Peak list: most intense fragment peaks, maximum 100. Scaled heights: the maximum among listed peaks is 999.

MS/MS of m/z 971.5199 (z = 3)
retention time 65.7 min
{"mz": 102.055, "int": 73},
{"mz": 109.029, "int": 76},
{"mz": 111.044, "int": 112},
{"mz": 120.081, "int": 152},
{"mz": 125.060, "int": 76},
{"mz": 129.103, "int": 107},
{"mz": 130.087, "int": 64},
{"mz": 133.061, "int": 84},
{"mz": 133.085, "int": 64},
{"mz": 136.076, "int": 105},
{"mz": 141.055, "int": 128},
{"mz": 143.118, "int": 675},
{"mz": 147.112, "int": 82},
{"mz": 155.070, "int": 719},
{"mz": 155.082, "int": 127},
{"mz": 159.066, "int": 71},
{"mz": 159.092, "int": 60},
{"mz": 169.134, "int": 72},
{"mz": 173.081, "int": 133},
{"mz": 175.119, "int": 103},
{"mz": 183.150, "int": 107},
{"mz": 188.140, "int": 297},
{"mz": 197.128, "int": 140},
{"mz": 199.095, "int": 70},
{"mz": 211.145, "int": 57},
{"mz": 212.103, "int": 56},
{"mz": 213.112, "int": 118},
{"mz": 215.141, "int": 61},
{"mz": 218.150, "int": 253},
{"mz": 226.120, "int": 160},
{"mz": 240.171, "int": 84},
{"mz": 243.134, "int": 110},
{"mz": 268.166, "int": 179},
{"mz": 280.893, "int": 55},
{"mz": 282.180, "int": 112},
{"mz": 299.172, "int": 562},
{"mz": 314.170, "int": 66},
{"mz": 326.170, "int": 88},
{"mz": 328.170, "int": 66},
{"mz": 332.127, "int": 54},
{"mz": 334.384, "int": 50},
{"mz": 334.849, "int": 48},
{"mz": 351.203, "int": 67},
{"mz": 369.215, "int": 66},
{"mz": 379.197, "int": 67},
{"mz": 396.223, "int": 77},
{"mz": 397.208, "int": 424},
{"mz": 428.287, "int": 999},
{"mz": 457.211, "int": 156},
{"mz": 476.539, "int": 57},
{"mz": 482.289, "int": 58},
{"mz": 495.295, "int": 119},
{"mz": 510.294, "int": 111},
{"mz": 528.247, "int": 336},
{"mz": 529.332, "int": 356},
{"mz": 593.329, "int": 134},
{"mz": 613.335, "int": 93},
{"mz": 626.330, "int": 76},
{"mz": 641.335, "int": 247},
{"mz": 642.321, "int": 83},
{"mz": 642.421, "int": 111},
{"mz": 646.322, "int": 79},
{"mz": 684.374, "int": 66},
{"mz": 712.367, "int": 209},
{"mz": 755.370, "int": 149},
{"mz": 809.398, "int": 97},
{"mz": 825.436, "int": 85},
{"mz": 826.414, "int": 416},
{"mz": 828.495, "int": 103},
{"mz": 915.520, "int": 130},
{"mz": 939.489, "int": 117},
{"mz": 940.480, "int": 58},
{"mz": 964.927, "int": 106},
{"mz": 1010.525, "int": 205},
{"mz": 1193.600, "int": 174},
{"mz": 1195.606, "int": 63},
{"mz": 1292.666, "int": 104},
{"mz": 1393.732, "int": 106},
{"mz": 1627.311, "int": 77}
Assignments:
ion	m/z
y1	147.112
y2	218.150
y4	428.287
y5	529.332
y6	642.421
y7	828.495
y8	915.520
y10	1193.600
y11	1292.666
y12	1393.732
b4	495.295
b5	626.330
b6	755.370
b7	826.414
b8	939.489
b9	1010.525
y1-17	130.087
b7-17	809.398
a1	129.103
internal APG	226.120
internal PGL	268.166
internal LAP	282.180
internal EAL	314.170
internal MEA	332.127
internal PGLE	397.208
internal PGLEL	510.294
immonium E	102.055
immonium Y	136.076
immonium W	159.092
Proposed peptide: (carb)-IQPIMEALAPGLELTVDYSWLTPIAK
Conf.: highly likely
PTMs: carbamylation on the N-terminus
Elemental formula: C135H214N30O39S
Explained intensity: 43%
Cleavages seen: 16 of 25
Protein match: Membrane protein insertase YidC (yidC, A0A177NMP4)
Position in protein: 343-368
Stretches of unproven order: I1-I4, P10-L14, D17-Y18, P23-I24

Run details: Sample origin: Methylomonas sp. Sample details: strain: DH-1; material: cells; medium: nitrate mineral salts medium with 20% methane. Proteins were subjected to digestion with trypsin. Which instrument and fragmentation? Q Exactive Plus and HCD.